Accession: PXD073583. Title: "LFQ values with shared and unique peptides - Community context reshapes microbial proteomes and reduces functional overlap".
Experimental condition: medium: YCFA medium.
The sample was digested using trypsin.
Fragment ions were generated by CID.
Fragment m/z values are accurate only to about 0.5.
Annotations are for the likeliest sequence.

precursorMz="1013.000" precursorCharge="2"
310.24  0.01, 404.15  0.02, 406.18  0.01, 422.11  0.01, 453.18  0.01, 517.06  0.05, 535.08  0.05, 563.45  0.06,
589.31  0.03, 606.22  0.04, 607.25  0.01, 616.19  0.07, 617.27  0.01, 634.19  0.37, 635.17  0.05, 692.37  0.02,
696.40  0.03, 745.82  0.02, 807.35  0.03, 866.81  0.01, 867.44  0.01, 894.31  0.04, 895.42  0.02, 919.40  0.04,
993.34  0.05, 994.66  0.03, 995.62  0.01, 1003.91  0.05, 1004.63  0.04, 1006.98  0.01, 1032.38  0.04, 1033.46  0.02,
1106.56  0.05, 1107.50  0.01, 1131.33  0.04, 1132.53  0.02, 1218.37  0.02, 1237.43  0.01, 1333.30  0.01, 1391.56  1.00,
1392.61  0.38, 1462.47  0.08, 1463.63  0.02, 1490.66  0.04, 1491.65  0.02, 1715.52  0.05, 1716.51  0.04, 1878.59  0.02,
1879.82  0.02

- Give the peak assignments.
  1391.56: y13
1392.61: y13 13C
634.19: b5
1462.47: b13
616.19: b5-H2O
563.45: y5
993.34: y9
635.17: b5 13C
1003.91: precursor-H2O++
1106.56: y10
517.06: b4-H2O
535.08: b4
919.40: b8
606.22: a5
1131.33: b10
894.31: y8
1490.66: y14
1032.38: b9
807.35: y7
696.40: y13++
1463.63: b13 13C
745.82: y14++
692.37: y6
1218.37: b11
1491.65: y14 13C
1033.46: b9 13C
895.42: y8 13C
617.27: b5-H2O 13C
1107.50: y10 13C

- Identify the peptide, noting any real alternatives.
  EYELVPGMIVSDEPGVYK
Match confidence: 99%

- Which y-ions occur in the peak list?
  y5, y6, y7, y8, y9, y10, y13 and y14.

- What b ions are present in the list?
  b4, b5, b8, b9, b10, b11 and b13.

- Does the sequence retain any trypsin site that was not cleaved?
  The peptide contains none.

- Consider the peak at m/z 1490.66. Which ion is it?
  The peak at m/z 1490.66 belongs to y14, i.e. the last 14 residues (VPGMIVSDEPGVYK), charge 1+.